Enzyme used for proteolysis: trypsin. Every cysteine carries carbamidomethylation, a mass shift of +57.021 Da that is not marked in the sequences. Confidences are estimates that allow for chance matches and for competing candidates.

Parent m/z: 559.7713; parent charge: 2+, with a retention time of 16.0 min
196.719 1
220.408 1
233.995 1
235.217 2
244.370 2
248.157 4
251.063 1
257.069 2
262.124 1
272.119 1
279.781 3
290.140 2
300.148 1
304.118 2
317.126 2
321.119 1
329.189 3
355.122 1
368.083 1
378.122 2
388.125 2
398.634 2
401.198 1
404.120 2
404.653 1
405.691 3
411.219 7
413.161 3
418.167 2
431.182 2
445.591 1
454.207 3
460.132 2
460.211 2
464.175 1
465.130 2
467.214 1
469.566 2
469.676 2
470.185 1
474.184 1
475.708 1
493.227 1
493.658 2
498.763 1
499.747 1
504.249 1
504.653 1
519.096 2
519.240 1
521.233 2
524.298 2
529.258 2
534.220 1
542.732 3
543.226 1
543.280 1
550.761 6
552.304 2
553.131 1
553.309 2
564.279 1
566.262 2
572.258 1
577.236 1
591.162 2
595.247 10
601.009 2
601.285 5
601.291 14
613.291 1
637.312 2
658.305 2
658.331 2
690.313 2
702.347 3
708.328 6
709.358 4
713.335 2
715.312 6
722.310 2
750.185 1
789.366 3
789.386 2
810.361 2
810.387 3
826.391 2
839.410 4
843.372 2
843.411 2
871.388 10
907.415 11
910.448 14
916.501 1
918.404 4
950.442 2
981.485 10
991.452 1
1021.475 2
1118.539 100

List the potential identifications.
HAAEGEIYTK, 99%

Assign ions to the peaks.
248.157 [y2], 262.124 [b3-H2O], 411.219 [y3], 524.298 [y4], 550.761 [precursor-H2O++], 577.236 [b6-H2O], 595.247 [b6], 690.313 [b7-H2O], 708.328 [b7], 839.410 [y7], 871.388 [b8], 910.448 [y8], 981.485 [y9], 1118.539 [precursor]

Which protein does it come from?
Exocyst complex component 6 (EXOC6, Q8TAG9), residues 595 to 604.